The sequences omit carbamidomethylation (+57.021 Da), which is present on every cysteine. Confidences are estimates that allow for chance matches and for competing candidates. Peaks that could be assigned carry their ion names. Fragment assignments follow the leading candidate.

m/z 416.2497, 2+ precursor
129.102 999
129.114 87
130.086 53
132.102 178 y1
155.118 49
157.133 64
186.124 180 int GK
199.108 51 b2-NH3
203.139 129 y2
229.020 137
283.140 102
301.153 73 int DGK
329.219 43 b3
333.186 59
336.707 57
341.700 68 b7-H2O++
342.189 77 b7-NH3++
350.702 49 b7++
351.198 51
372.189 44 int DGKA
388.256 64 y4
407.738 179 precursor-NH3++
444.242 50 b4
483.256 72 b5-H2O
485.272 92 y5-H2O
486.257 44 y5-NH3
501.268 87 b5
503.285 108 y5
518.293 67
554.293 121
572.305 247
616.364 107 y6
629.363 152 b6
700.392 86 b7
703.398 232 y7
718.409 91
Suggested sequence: KSLDGKAI [0.99]
Mods: none | Error: -1.6 ppm | Share of listed intensity explained: 50% | Backbone bonds with an ion: 7 of 7 | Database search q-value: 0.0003 | Precursor neutral mass: 830.485 Da

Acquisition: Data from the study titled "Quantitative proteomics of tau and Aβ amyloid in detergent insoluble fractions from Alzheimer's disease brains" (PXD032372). The sample material stems from Homo sapiens. Sample details: material: frontal cortex; clinical group: Alzheimer's disease. Protease for the digest: Lys-N. How were the spectra acquired? On Orbitrap Eclipse, using HCD.